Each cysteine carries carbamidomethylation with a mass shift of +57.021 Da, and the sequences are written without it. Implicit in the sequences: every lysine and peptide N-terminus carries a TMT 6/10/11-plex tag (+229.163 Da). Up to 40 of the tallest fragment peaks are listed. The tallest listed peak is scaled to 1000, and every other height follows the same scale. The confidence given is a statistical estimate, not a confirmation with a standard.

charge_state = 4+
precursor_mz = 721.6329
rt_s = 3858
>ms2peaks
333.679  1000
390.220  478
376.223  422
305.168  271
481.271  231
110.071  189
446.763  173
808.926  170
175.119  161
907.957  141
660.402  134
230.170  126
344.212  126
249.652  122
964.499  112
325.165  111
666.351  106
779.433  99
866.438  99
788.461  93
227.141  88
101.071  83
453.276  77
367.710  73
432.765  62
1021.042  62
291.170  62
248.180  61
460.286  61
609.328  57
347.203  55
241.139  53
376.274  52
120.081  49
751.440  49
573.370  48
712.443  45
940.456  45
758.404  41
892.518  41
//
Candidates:
- NHQGLLLM(ox)DTTFRDAHQSLLATR: 99%
Mods: oxidation on M8; Formula: C121[13C]4H204N37[15N]O38S; Mass error: +0.0 ppm; Cleavages seen: 14 of 22; Order taken from the database: L7-M8, D9-T10, T11-H16, A21-T22
Labelled peaks:
- b4 2+, 333.68
- b5 2+, 390.22
- b3 2+, 305.17
- b2, 481.27
- immonium H, 110.07
- b6 2+, 446.76
- y1, 175.12
- y6, 660.40
- intact tag, 230.17
- b1, 344.21
- b4-NH3 2+, 325.17
- b4, 666.35
- b5, 779.43
- y15 2+, 866.44
- y7, 788.46
- immonium Q, 101.07
- a2, 453.28
- y4, 460.29
- b3, 609.33
- y3, 347.20
- b2 2+, 241.14
- immonium F, 120.08
- a5, 751.44
- y5, 573.37
- y13 2+, 758.40
- b6, 892.52

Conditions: The sample material stems from Mus musculus. Affinity purification of biotin-tagged PI3K p110δ from primary mouse CD4+ T cells, compared with control purifications from BirA-only mice, identifies the p110δ interactome. Purifications from unstimulated and TCR-stimulated cells were compared, and the interactome of naïve CD4+ T cells was compared with that of IL-2-expanded T cell blasts. Three independent experiments were TMT10plex-labelled and pooled. The sample: material: CD4+ T cell blasts; extract: streptavidin affinity purification; mixed: p110δ-AviTag vs control pull-down, unstimulated vs TCR-stimulated. The enzyme used for digestion was trypsin. Tandem mass spectra were obtained on Q Exactive Plus by means of HCD fragmentation.